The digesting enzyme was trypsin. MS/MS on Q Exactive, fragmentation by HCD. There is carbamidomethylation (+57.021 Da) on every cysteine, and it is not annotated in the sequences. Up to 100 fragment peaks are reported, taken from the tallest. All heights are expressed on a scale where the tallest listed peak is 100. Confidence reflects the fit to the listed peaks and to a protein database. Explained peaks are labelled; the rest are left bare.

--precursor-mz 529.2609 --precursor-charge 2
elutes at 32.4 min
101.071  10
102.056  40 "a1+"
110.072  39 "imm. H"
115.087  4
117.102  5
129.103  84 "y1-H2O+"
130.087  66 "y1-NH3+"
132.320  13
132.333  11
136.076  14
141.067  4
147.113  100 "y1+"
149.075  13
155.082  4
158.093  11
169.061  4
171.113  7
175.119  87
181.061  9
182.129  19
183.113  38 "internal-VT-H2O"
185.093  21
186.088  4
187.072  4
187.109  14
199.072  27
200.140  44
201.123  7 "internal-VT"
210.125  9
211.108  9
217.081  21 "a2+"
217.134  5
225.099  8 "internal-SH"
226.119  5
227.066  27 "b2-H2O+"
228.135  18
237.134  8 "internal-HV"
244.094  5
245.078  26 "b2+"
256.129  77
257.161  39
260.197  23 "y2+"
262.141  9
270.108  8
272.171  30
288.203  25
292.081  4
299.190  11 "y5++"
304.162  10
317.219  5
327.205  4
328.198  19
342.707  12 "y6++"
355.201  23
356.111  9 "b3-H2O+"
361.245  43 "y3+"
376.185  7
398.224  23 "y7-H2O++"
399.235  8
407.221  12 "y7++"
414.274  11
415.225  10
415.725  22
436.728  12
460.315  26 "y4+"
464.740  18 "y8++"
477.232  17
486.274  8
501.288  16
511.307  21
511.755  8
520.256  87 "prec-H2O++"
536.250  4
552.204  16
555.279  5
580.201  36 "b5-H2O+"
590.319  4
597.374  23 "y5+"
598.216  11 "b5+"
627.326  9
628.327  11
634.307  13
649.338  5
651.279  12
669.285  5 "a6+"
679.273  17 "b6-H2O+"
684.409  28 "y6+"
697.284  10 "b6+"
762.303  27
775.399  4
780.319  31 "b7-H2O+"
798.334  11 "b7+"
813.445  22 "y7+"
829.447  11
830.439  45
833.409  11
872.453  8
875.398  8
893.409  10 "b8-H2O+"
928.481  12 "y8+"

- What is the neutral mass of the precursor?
  Computed: 1056.507 Da. Method: (m/z − 1.00728) × 2.

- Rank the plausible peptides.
  EDESHVTLK
Conf.: confident, 99%
Could also be: none in contention

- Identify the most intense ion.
  m/z 147.113 is identified as y1+, representing the last residue (K), charge 1+.

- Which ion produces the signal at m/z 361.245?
  m/z 361.245: y3+, the last 3 residues (TLK), charge 1+.

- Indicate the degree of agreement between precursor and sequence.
  The calculated m/z equals 529.2617; accordingly, the error equals -1.4 ppm.

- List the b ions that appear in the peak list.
  b2, b5, b6 and b7.